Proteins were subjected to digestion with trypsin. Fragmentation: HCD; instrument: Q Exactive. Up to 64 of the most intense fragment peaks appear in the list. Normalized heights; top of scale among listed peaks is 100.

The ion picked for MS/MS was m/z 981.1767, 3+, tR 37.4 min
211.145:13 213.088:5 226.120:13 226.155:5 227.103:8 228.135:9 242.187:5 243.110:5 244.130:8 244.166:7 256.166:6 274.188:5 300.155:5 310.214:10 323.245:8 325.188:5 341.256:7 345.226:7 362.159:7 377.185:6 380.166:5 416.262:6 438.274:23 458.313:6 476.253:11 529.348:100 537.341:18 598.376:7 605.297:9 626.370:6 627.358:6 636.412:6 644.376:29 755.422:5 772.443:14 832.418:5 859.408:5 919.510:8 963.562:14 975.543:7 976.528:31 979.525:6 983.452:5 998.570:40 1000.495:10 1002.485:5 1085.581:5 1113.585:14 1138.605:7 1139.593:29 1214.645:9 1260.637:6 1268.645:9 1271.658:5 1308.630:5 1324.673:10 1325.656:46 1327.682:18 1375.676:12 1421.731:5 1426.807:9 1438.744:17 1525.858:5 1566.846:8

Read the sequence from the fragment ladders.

With a charge of 3+, the precursor at m/z 981.1767 amounts to 2940.508 Da as a neutral molecule.

y series, read from the C-terminus, starting from water plus a proton (19.018):
y2 274.188: +255.170 = a gap that could be R + V
y3 345.226: +71.038 = A
y4 458.313: +113.087 = L/I
y5 529.348: +71.035 = A
y6 644.376: +115.028 = tentatively D
y7 772.443: +128.067 = Q
y8 919.510: +147.067 = F
y9 976.528: +57.018 = G
y10 1139.593: +163.065 = Y
y11 1268.645: +129.052 = E
y12 1325.656: +57.011 = G
y13 1438.744: +113.088 = L/I
y14 1566.846: +128.102 = K
Interval from the last y ion to the full peptide (MH+): 1374.67 = a gap, not read here

b ladder from the N-terminus, baseline proton = 1.007:
b2 242.187: +241.180 = a gap that could be K + L/I
b3 341.256: +99.069 = V
b? 1000.495: +659.239 = a gap, not read here
b? 1113.585: +113.090 = L/I
b? 1260.637: +147.052 = F
b? 1375.676: +115.039 = D

From these steps alone: [241.180 Da]V[659.239 Da]LFDKLGEYGFQ[115.028 Da]ALA[255.170 Da]. Mass does not tell L from I, so L stands for either.

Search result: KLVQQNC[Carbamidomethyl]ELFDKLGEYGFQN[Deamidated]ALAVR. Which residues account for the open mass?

241.180: KL, 241.179 by calculation
659.239: QQNC[Carbamidomethyl]E, 659.233 by calculation
115.028: N[Deamidated], 115.027 by calculation
255.170: VR, 255.170 by calculation
Peptide mass: 2940.480 Da (calculated).

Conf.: 0.99
Labelled peaks: {"529.348": "y5+", "1325.656": "y12+", "976.528": "y9+", "1139.593": "y10+", "644.376": "y6+", "1438.744": "y13+", "1113.585": "b9+", "772.443": "y7+", "1375.676": "b11+", "1000.495": "b8+", "228.135": "internal VQ", "1268.645": "y11+", "244.130": "internal DK", "919.510": "y8+", "323.245": "b3-H2O+", "1566.846": "y14+", "341.256": "b3+", "345.226": "y3+", "1260.637": "b10+", "256.166": "internal ALA", "458.313": "y4+", "627.358": "y6-NH3+", "832.418": "y15-H2O++", "1308.630": "y12-NH3+", "755.422": "y7-NH3+", "1085.581": "a9+", "300.155": "internal LGE", "226.155": "b4-H2O++", "243.110": "internal QN", "1421.731": "y13-NH3+", "242.187": "b2+", "274.188": "y2+"}